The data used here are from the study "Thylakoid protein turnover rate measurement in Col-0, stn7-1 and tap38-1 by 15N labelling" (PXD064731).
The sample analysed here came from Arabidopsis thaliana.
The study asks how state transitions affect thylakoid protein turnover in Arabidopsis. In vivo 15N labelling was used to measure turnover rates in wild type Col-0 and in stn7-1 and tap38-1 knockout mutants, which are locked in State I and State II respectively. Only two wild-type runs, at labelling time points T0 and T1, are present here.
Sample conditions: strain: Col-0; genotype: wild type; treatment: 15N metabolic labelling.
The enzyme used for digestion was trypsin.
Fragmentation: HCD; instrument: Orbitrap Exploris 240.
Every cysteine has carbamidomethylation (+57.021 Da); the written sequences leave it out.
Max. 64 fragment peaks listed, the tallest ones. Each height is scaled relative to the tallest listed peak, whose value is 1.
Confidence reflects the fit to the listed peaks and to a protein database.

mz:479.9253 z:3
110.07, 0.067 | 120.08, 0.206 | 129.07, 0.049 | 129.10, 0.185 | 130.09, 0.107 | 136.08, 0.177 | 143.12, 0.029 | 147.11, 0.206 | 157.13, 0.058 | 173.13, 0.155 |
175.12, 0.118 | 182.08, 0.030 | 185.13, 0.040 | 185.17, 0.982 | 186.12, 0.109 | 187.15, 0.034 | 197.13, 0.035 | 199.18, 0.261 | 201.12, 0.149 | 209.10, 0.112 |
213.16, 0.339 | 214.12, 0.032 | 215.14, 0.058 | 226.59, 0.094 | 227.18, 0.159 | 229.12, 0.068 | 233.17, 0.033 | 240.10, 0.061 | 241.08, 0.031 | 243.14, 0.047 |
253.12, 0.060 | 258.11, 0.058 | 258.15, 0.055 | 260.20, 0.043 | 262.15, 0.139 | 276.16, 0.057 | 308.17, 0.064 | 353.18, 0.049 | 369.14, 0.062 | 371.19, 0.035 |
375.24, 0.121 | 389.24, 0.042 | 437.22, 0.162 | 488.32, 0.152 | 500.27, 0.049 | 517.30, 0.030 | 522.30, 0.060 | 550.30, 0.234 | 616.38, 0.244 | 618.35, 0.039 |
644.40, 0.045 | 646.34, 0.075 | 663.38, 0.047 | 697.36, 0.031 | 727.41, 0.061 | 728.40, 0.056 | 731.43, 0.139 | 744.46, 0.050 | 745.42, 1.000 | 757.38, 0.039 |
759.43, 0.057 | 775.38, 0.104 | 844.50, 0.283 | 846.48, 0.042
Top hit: AHVELLEEQLEK
Confidence in the match: 0.99
Explained intensity: 22%
Backbone bonds with an ion: 10 of 11
Order not fixed by the main ion series: A1-H2
Ions assigned:
550.30,b5
147.11,y1
129.10,y1-H2O
437.22,b4
209.10,b2
130.09,y1-NH3
775.38,y6
646.34,y5
110.07,imm(H)
308.17,b3
522.30,a5
276.16,y2
258.15,y2-H2O
500.27,y4-NH3
663.38,b6
389.24,y3
757.38,y6-H2O
517.30,y4